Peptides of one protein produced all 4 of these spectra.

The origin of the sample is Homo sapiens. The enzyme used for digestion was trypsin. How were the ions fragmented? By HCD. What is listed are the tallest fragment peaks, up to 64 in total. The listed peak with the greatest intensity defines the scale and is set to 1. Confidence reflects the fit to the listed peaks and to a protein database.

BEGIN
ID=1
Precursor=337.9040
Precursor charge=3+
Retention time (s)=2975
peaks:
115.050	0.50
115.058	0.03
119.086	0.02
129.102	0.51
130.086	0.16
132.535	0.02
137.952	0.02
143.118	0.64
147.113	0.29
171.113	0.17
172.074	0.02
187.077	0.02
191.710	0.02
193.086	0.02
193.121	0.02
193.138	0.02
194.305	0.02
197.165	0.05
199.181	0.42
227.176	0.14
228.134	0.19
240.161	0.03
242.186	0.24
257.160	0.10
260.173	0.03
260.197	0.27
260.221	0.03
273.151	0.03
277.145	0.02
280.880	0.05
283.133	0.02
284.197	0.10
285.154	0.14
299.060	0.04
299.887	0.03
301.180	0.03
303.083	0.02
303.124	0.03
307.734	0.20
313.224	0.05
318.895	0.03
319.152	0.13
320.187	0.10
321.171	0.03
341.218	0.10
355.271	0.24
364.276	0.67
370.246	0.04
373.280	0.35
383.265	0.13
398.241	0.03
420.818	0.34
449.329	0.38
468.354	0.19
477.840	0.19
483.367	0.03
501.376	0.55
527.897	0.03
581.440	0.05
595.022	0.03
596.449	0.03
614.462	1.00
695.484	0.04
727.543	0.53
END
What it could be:
- GGGLIIKILK - 99%
Assignments: 115.05 is b(2)+, 129.10 is y(1)-H2O+, 130.09 is y(1)-NH3+, 143.12 is int(GL-CO), 147.11 is y(1)+, 171.11 is int(GL), 172.07 is b(3)+, 199.18 is int(LI-CO), 227.18 is int(LI), 228.13 is int(GGL), 242.19 is y(2)-H2O+, 257.16 is a(4)+, 260.20 is y(2)+, 280.88 is y(7)+++, 284.20 is int(GLI), 285.15 is b(4)+, 299.89 is y(8)+++, 307.73 is y(5)++, 318.90 is y(9)+++, 341.22 is int(GGLI), 355.27 is y(3)-H2O+, 364.28 is y(6)++, 370.25 is a(5)+, 373.28 is y(3)+, 398.24 is b(5)+, 420.82 is y(7)++, 449.33 is y(8)++, 468.35 is int(LIIK), 477.84 is y(9)++, 483.37 is y(4)-H2O+, 501.38 is y(4)+, 614.46 is y(5)+, 727.54 is y(6)+

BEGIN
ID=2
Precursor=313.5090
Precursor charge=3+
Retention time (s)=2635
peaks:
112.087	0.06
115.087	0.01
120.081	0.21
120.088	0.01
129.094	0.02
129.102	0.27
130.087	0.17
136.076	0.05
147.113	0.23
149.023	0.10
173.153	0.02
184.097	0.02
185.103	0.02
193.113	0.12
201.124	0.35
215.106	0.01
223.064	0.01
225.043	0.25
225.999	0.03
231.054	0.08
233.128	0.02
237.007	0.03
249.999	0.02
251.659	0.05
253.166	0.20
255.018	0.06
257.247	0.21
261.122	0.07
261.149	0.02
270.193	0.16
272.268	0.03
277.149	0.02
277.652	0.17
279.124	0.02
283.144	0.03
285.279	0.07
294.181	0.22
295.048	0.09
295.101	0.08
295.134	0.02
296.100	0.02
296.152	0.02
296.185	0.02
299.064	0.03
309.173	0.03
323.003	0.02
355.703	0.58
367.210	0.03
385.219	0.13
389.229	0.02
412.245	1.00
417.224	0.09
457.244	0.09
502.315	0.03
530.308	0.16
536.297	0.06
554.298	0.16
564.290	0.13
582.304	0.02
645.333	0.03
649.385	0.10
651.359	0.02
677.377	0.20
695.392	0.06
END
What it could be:
- N[Deamidated]LRPYFK - 99%
Assignments: 112.09 is R-NH3 immonium, 120.08 is F immonium, 129.10 is y(1)-H2O+, 130.09 is y(1)-NH3+, 136.08 is Y immonium, 147.11 is y(1)+, 193.11 is b(3)++, 201.12 is a(2)+, 233.13 is b(4)-NH3++, 261.12 is int(PY), 270.19 is int(LR), 277.65 is y(4)++, 294.18 is y(2)+, 355.70 is y(5)++, 367.21 is b(3)-H2O+, 385.22 is b(3)+, 412.25 is y(6)++, 417.22 is int(RPY), 457.24 is y(3)+, 530.31 is int(LRPY), 554.30 is y(4)+, 564.29 is int(RPYF), 645.33 is b(5)+

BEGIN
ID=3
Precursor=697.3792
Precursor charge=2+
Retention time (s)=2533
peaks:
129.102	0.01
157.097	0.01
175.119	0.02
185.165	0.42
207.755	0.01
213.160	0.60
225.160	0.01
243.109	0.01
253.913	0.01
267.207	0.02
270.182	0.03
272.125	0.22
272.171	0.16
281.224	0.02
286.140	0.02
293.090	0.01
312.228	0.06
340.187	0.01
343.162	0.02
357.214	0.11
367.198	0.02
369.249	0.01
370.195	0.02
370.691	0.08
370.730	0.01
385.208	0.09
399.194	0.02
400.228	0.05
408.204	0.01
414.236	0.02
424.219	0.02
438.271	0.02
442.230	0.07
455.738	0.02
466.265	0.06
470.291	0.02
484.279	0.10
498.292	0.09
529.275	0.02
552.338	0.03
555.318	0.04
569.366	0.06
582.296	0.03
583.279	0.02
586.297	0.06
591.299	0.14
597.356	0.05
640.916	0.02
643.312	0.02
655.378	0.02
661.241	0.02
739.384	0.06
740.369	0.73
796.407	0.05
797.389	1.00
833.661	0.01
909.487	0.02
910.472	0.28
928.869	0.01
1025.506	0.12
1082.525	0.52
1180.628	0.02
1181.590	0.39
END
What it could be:
- LVVGDLGPGGQ[Deamidated]QPR - 90%
- LVVGDLGPGGQQ[Deamidated]PR - 5%
Positional isomers that this scan does not fully resolve.
Assignments (top candidate): 129.10 is int(VG-CO), 157.10 is int(VG), 175.12 is y(1)+, 185.17 is a(2)+, 213.16 is b(2)+, 272.13 is int(VGD), 272.17 is y(2)+, 286.14 is int(GDL), 312.23 is b(3)+, 343.16 is int(GDLG), 369.25 is b(4)+, 370.69 is y(7)++, 385.21 is int(VGDL), 399.19 is y(8)++, 400.23 is y(3)+, 455.74 is y(9)++, 466.27 is b(5)-H2O+, 484.28 is b(5)+, 529.28 is y(4)+, 569.37 is a(6)+, 582.30 is y(12)-H2O++, 586.30 is y(5)+, 591.30 is y(12)++, 597.36 is b(6)+, 643.31 is y(6)+, 740.37 is y(7)+, 797.39 is y(8)+, 910.47 is y(9)+, 1025.51 is y(10)+, 1082.53 is y(11)+, 1181.59 is y(12)+

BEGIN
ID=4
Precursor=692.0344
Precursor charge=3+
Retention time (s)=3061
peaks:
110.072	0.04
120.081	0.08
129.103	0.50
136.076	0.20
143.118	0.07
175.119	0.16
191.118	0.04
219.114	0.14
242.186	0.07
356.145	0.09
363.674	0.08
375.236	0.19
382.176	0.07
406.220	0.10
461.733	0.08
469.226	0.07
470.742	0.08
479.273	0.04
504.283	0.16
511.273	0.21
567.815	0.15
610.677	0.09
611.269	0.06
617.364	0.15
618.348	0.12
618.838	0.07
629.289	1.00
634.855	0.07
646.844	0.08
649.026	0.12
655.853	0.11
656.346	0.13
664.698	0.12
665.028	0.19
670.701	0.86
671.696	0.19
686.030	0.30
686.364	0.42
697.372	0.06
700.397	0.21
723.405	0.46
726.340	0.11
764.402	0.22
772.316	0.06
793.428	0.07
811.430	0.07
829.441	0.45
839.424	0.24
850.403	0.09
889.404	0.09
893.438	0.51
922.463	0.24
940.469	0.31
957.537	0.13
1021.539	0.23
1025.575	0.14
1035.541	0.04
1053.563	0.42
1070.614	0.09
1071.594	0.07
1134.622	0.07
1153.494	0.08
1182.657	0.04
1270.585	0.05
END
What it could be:
- EDRIDPLTLKEM[Oxidation]LESIR - 99%
Assignments: 175.12 is y(1)+, 242.19 is int(LK), 363.67 is b(6)++, 375.24 is y(3)+, 461.73 is b(8)-H2O++, 470.74 is b(8)++, 479.27 is y(8)-CH4SO++, 504.28 is y(4)+, 511.27 is y(8)++, 567.82 is y(9)++, 610.68 is y(15)+++, 617.36 is y(5)+, 618.35 is y(10)++, 629.29 is b(5)+, 646.84 is b(11)-H2O++, 655.85 is b(11)++, 670.70 is precursor-CH4SO+++, 686.03 is precursor-H2O+++, 686.36 is precursor-NH3+++, 700.40 is y(6)-CH4SO+, 723.41 is y(12)++, 726.34 is b(6)+, 764.40 is y(6)+, 811.43 is a(7)+, 829.44 is y(7)-CH4SO+, 839.42 is b(7)+, 893.44 is y(7)+, 922.46 is b(8)-H2O+, 940.47 is b(8)+, 957.54 is y(8)-CH4SO+, 1021.54 is y(8)+, 1035.54 is b(9)-H2O+, 1053.56 is b(9)+, 1134.62 is y(9)+

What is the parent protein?
BBSome complex member BBS1 (BBS1, Q8NFJ9).

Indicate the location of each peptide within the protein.
LVVGDLGPGGQQPR (54-67), NLRPYFK (117-123), EDRIDPLTLKEMLESIR (144-160), GGGLIIKILK (394-403).

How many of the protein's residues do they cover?
48 of 593 residues; coverage 8%.